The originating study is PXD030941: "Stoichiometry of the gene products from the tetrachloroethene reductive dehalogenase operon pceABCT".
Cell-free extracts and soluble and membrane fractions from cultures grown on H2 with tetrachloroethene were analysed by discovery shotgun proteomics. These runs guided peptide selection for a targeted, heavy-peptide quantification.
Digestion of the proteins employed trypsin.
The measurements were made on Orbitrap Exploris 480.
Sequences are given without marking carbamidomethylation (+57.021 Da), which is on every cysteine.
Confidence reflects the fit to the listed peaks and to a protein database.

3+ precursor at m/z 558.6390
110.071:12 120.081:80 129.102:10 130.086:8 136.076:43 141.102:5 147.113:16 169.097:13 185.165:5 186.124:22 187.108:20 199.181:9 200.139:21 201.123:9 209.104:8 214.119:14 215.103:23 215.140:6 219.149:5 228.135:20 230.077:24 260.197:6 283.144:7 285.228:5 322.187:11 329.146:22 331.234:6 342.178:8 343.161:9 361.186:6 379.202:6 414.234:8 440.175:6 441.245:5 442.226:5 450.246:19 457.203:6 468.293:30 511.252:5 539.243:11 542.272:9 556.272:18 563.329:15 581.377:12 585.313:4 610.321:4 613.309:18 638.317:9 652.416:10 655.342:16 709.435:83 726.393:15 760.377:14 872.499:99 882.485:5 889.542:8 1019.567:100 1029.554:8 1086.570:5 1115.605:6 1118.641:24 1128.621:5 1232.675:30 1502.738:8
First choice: VDNINVFYGAIHAIK
ID confidence: very high, 99%
Other possibilities: n/a
Mods: none; Elemental formula: C78H120N20O21; Calculated monoisotopic mass: 1672.8937 Da; Error: +0.9 ppm; Intensity explained: 79%; Precursor neutral mass: 1672.895 Da; Stretches of unproven order: V1-D2
Fragment ions: 1019.567 = y9; 872.499 = y8; 709.435 = y7; 120.081 = F immonium; 136.076 = Y immonium; 1232.675 = y11; 468.293 = y4; 230.077 = DN internal; 1118.641 = y10; 215.103 = b2; 186.124 = NV-CO internal; 329.146 = b3; 200.139 = NI-CO internal; 187.108 = a2; 228.135 = NI internal; 556.272 = b5; 655.342 = b6; 147.113 = y1; 214.119 = NV internal; 581.377 = y5; 110.071 = H immonium; 322.187 = AIH internal; 539.243 = b5-NH3; 652.416 = y6; 129.102 = y1-H2O; 343.161 = DNI internal; 638.317 = b6-NH3; 209.104 = HA internal; 130.086 = y1-NH3; 414.234 = a4; 342.178 = NIN internal; 331.234 = y3; 260.197 = y2; 457.203 = DNIN internal; 361.186 = NVF internal; 442.226 = b4; 441.245 = NINV internal